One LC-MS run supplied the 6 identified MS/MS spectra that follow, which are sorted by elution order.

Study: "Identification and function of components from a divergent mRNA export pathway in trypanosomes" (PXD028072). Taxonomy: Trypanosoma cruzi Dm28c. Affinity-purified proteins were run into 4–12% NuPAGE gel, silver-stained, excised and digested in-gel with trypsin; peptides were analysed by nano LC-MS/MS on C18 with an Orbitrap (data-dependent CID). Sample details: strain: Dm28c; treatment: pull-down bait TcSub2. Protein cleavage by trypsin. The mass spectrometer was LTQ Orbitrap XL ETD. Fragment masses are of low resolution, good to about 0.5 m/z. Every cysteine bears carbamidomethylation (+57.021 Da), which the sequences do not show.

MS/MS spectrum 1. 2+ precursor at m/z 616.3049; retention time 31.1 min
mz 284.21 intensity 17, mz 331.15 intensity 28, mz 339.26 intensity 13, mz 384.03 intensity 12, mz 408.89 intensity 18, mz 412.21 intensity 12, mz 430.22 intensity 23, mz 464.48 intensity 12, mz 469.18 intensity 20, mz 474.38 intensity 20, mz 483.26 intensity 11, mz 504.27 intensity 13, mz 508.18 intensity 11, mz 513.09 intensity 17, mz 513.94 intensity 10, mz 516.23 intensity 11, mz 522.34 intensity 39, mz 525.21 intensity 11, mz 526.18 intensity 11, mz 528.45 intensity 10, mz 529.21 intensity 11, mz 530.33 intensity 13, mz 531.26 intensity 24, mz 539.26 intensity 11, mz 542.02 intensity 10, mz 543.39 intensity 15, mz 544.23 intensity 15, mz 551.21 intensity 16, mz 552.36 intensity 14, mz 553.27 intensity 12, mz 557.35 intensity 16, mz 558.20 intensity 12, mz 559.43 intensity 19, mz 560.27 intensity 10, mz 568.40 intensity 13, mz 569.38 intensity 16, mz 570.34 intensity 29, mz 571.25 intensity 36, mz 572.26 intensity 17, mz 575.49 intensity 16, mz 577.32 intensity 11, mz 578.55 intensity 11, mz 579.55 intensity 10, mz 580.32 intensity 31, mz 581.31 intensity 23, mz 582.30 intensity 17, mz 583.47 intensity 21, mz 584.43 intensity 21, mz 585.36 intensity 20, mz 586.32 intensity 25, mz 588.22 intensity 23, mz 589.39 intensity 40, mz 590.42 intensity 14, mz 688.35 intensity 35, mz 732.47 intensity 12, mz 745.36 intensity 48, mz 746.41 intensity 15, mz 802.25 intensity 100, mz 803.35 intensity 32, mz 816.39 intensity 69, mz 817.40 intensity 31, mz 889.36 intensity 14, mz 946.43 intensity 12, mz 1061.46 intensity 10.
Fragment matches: 331.15: y3 +GVR | 688.35: y7 | 745.36: y8 +G | 889.36: y10 +SG | 946.43: y11 +G | 1061.46: y12 +D | 531.26: y12(2+) | 522.34: y12-H2O(2+) | 469.18: b6-H2O | 412.21: y4-H2O or b5-H2O | 430.22: y4 or b5 | 526.18: b7-H2O or y5-H2O | 544.23: y5 or b7 | 802.25: b10 or y9 | 746.41: y8 13C
Call: GLDGSGGSGNVGVR
Posterior probability: 0.99
Close rivals: none close
Mass error: -0.0 ppm; Neutral mass: 1230.595 Da

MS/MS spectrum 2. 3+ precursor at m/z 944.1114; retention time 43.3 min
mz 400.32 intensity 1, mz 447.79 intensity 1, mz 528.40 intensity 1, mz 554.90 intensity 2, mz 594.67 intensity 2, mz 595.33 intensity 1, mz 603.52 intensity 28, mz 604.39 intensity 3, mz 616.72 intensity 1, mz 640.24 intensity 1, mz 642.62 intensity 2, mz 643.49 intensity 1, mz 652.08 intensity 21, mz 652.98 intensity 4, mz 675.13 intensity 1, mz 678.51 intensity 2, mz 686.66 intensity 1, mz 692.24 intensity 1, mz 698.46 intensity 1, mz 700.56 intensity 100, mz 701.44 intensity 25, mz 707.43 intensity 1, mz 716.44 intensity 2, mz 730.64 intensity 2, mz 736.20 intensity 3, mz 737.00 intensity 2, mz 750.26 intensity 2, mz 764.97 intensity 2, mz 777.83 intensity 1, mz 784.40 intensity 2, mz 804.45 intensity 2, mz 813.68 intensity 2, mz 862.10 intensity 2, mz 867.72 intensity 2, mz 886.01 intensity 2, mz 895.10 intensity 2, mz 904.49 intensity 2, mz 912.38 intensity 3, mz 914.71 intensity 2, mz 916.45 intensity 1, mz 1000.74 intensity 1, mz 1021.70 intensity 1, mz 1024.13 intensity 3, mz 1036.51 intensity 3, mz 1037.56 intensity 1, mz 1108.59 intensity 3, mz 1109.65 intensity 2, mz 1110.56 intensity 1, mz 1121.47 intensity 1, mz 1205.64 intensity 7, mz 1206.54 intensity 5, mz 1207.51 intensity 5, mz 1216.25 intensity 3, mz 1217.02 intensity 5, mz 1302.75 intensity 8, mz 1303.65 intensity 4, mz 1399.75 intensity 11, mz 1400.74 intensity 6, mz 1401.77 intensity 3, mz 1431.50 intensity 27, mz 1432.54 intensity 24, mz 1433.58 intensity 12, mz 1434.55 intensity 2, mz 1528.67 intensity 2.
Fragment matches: 784.40: y6 | 912.38: y7 +Q | 1108.59: y9 +PV | 1205.64: y10 +P | 603.52: y10(2+) | 1302.75: y11 +P | 652.08: y11(2+) | 1399.75: y12 +P | 700.56: y12(2+) | 736.20: y13(2+) +A | 904.49: y16(2+) +SSY | 1431.50: b12 | 1528.67: b13 +P | 764.97: b13(2+) | 862.10: b15(2+) +PP | 1024.13: b18(2+) +PVQ | 1216.25: b21(2+) +QQQ | 1109.65: y9 13C | 1206.54: y10 13C | 1303.65: y11 13C | 1400.74: y12 13C | 1432.54: b12 13C
Call: MFHQGMQYSSYAPPPPVQQQQPQR
Posterior probability: 0.90
Close rivals: none close
Mass error: +0.3 ppm; Neutral mass: 2829.312 Da

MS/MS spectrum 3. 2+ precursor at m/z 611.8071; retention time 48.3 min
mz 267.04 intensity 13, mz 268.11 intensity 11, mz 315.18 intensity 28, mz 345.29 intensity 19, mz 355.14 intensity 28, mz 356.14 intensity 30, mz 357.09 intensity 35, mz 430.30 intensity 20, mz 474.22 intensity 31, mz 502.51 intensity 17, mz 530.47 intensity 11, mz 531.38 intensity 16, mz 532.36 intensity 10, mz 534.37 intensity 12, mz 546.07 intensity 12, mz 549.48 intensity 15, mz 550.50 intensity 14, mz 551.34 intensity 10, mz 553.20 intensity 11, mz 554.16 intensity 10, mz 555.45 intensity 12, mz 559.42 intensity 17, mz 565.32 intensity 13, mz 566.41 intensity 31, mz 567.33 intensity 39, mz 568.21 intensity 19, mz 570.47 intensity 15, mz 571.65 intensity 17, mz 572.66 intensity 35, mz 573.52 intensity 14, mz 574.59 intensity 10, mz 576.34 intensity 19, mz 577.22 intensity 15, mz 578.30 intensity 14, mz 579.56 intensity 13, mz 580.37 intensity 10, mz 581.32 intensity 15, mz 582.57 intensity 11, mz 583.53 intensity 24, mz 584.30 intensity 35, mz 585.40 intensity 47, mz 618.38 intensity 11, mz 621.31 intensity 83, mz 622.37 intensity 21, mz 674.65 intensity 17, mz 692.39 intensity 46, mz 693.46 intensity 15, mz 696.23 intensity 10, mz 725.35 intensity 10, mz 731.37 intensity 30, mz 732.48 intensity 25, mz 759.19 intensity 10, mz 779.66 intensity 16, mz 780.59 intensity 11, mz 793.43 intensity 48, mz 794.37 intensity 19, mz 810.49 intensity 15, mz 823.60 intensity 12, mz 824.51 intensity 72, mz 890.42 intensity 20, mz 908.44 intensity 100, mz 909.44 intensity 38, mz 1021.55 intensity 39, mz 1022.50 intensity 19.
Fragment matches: 345.29: y3 +VAR | 474.22: y4 +E | 621.31: y5 +F | 692.39: y6 +A | 793.43: y7 +T | 908.44: y8 +D | 1021.55: y9 +L | 315.18: b3 +NSL | 430.30: b4 +D | 531.38: b5 +T | 890.42: y8-H2O | 584.30: b6-H2O | 731.37: b7-H2O | 622.37: y5 13C | 693.46: y6 13C | 794.37: y7 13C | 909.44: y8 13C | 1022.50: y9 13C
Call: NSLDTAFEVAR
Posterior probability: 0.99
Close rivals: none close
Mass error: +0.6 ppm; Neutral mass: 1221.600 Da

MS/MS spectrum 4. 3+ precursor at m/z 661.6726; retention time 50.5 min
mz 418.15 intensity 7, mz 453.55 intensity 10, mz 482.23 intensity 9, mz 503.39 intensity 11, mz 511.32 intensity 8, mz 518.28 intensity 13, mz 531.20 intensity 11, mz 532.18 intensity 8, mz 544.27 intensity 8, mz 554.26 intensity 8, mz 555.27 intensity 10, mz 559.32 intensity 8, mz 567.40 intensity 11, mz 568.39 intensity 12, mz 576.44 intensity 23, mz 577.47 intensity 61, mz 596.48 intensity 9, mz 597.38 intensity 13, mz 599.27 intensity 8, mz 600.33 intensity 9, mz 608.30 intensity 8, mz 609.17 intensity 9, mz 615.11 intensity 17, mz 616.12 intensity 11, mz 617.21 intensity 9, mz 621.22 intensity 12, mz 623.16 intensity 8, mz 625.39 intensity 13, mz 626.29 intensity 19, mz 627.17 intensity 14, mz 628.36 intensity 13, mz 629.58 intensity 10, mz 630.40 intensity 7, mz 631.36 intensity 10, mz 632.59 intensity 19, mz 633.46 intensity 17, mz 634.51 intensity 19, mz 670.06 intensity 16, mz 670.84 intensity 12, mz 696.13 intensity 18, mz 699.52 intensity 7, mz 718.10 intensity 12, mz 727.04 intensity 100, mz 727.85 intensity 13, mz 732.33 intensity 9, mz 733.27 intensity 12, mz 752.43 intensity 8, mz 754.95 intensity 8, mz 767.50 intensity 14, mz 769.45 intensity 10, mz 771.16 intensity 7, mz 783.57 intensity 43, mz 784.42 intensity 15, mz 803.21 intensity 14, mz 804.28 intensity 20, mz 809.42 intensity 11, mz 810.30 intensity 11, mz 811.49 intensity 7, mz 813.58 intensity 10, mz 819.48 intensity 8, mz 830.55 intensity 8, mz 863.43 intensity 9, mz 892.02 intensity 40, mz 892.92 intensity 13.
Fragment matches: 567.40: y5 | 767.50: y7 +TV | 577.47: y11(2+) | 727.04: y14(2+) +IGE | 783.57: y15(2+) +I | 863.43: y16(2+) +C | 892.02: y17(2+) +G | 418.15: b4 | 531.20: b5 +I | 830.55: b8 +IGE | 626.29: b6-H2O
Call: AEGCIIGEPTGMTVVIAHK
Posterior probability: 0.90
Close rivals: none close
Mass error: -0.3 ppm; Neutral mass: 1981.996 Da

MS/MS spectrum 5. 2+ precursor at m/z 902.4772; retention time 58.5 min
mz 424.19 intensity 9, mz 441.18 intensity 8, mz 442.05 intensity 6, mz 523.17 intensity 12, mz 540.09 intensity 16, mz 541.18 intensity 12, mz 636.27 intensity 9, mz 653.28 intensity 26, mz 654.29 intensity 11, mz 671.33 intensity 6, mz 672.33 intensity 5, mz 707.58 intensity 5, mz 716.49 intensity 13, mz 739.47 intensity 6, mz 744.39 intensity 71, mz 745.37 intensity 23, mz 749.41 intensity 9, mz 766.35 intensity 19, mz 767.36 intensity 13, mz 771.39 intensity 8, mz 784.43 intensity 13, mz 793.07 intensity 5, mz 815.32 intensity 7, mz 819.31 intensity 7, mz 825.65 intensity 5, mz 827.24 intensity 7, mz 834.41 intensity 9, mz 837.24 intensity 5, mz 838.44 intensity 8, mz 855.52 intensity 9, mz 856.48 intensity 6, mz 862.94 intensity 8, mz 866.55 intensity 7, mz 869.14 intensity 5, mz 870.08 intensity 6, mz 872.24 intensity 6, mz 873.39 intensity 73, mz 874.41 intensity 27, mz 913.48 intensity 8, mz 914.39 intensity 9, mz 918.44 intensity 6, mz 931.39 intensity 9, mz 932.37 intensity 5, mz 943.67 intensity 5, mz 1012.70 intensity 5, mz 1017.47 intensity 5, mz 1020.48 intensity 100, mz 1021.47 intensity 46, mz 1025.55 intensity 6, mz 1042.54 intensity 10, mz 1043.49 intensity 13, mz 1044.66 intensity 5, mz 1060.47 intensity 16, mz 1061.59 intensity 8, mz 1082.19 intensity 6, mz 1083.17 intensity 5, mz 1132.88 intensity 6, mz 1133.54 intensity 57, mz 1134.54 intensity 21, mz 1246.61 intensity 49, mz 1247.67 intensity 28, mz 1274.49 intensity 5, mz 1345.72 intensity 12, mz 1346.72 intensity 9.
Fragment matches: 744.39: y7 | 873.39: y8 +E | 1020.48: y9 +F | 1133.54: y10 +L | 1246.61: y11 +L | 1345.72: y12 +V | 671.33: b7 | 784.43: b8 +L | 931.39: b9 +F | 1060.47: b10 +E | 441.18: b5-H2O | 540.09: b6-H2O | 653.28: b7-H2O | 766.35: b8-H2O | 913.48: b9-H2O | 914.39: b9-NH3 | 1042.54: b10-H2O | 1043.49: b10-NH3 | 745.37: y7 13C | 874.41: y8 13C | 932.37: b9 13C | 1021.47: y9 13C | 1044.66: b10-NH3 13C | 1061.59: b10 13C | 1134.54: y10 13C | 1247.67: y11 13C | 1346.72: y12 13C
Call: SENGAVLLFEPTTGQLK
Posterior probability: 0.90
Close rivals: none close
Mass error: -0.9 ppm; Neutral mass: 1802.940 Da

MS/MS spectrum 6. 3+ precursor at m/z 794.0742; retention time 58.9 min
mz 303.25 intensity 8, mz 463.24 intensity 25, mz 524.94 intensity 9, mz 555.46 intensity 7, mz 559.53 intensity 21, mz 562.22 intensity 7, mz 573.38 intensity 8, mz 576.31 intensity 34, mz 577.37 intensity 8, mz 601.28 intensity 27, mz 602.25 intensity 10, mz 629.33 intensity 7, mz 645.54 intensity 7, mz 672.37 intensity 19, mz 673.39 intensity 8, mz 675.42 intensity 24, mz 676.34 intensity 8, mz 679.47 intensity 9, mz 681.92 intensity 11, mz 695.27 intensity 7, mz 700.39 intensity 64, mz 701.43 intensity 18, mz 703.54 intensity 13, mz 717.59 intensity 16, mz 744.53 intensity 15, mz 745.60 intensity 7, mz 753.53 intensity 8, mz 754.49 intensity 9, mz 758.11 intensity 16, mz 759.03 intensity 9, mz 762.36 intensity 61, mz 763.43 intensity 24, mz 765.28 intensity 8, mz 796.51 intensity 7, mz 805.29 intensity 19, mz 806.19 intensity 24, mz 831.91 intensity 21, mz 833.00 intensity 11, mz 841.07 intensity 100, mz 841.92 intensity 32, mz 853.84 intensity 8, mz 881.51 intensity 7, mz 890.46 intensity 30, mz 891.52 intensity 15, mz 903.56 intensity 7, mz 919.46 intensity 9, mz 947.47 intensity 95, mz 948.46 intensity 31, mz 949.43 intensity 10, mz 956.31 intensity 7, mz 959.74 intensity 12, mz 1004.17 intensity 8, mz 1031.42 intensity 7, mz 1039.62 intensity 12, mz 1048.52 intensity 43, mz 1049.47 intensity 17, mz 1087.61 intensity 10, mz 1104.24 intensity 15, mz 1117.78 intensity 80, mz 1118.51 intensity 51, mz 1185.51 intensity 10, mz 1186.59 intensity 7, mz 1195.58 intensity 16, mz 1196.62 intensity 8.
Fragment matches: 303.25: y3 +GVK | 463.24: y4 +C | 576.31: y5 +L | 675.42: y6 +V | 762.36: y7 +S | 890.46: y8 +Q | 947.47: y9 +G | 1048.52: y10 +T | 524.94: y10(2+) | 1195.58: y11 +F | 805.29: y15(2+) | 841.07: y16(2+) +A | 601.28: b5 | 700.39: b6 +V | 1185.51: b11 | 717.59: b13(2+) +FT | 959.74: b18(2+) | 1039.62: b19(2+) +C | 1117.78: b21(2+) +GV | 1031.42: y10-NH3 | 796.51: y15-H2O(2+) | 831.91: y16-H2O(2+) | 881.51: y17-H2O(2+) | 753.53: b7-H2O | 754.49: b7-NH3 | 672.37: a6 | 577.37: y5 13C | 602.25: b5 13C | 676.34: y6 13C | 701.43: b6 13C | 763.43: y7 13C | 891.52: y8 13C | 948.46: y9 13C | 1049.47: y10 13C | 1186.59: b11 13C | 1196.62: y11 13C
Call: VKELMVAPEGMFTGQSVLCGVK
Posterior probability: 0.99
Close rivals: none close
Mass error: +0.3 ppm; Neutral mass: 2379.201 Da